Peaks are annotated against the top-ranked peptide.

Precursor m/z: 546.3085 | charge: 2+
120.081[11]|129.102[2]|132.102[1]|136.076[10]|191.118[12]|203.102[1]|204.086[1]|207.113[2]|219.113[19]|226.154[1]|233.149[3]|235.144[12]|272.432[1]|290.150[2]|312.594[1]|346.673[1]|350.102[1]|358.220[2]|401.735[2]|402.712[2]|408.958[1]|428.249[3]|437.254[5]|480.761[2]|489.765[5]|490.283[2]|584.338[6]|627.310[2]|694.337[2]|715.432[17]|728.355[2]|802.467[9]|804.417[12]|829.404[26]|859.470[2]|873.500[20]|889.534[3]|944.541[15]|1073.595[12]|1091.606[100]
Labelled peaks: y1+ +L = 132.102; y2+ +T = 233.149; y4+ +KE = 490.283; y6+ +PK = 715.432; y6++ = 358.220; y7+ +S = 802.467; y7++ = 401.735; y8+ +A = 873.500; y8++ = 437.254; y9+ +A = 944.541; b2+ +FA = 219.113; b3+ +A = 290.150; b8+ = 859.470; b9++ +T = 480.761; y8-H2O++ = 428.249; a2+ = 191.118; prec+ = 1091.606; int PKKET = 584.338; immonium F = 120.081
ID: FAASPKKETL
Estimated probability: 0.99
Formula: C50H82N12O15
Calculated monoisotopic mass: 1090.6023 Da
Error: +0.2 ppm
Matched intensity: 70%
Cleavages seen: 7 of 9
Observed mass: 1090.602 Da
Order not fixed by the main ion series: P5-K6, K7-E8

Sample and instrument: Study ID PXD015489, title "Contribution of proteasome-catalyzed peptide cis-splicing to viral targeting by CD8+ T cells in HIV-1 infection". Sample source (organism): Homo sapiens. Recorded for this sample: strain: CD4.221 HLA-C*03:03 transfectant; material: B cell line cells; treatment: HIV-1 NL4-3 infection; extract: HLA class I-bound peptides (W6/32 immunoprecipitation). A protease was not used on the sample before the peptides were measured. Spectrometer: Orbitrap Fusion Lumos.